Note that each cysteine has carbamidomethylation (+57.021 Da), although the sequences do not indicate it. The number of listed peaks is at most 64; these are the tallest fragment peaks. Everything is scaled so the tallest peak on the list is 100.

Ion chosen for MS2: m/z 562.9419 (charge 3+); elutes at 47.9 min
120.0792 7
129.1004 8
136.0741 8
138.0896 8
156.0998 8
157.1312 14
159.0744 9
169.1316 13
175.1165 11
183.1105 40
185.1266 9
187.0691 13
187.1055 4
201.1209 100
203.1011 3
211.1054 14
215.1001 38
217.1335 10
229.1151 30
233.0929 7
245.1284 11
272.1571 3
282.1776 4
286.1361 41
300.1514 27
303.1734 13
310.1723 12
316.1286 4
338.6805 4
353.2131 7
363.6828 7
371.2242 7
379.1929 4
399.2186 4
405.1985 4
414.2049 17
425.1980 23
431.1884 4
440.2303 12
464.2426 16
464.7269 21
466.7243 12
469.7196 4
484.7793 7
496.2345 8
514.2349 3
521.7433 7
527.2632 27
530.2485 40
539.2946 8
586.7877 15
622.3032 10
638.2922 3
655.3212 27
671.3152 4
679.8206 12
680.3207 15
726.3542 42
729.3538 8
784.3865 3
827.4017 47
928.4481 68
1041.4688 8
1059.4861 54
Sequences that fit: {"EVVDAIMTTAQSHQR with an M+1 precursor": "90%"}
Mods: none
Calculated monoisotopic mass: 1684.8203 Da
Bond coverage: 13 of 14
Protein match: ATP-dependent 6-phosphofructokinase, platelet type (PFKP, Q01813)
Protein positions: 196-210
Taxon: Homo sapiens
Precursor neutral mass: 1685.804 Da (M+1 peak)
Order not shown by the fragments: E1-V2
Annotation: 175.1165 (y1), 303.1734 (y2), 440.2303 (y3), 527.2632 (y4), 655.3212 (y5), 726.3542 (y6), 363.6828 (y6++), 827.4017 (y7), 414.2049 (y7++), 928.4481 (y8), 464.7269 (y8++), 1059.4861 (y9), 530.2485 (y9++), 586.7877 (y10++), 622.3032 (y11++), 679.8206 (y12++), 729.3538 (y13++), 229.1151 (b2), 638.2922 (y5-NH3), 405.1985 (y7-H2O++), 1041.4688 (y9-H2O), 211.1054 (b2-H2O), 310.1723 (b3-H2O), 425.1980 (b4-H2O), 496.2345 (b5-H2O), 201.1209 (a2), 157.1312 (int. AI-CO), 159.0744 (int. DA-CO), 185.1266 (int. AI), 187.0691 (int. DA), 187.1055 (int. VD-CO), 203.1011 (int. TT), 215.1001 (int. VD), 217.1335 (int. IM-CO), 233.0929 (int. MT), 245.1284 (int. IM), 286.1361 (int. VDA), 300.1514 (int. DAI), 399.2186 (int. VDAI), 431.1884 (int. DAIM), 680.3207 (y12++ isotope)

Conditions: Source species: Homo sapiens. The sample: strain: HCA2-hTert; material: primary fibroblasts; genotype: wild type; treatment: heavy SILAC labeling (13C6 Arg, 13C6 Lys); time: 4 days of labeling; medium: SILAC MEM with 15% dialyzed FBS; setting: confluent quiescent culture; fraction: 5. Fragmentation method: HCD.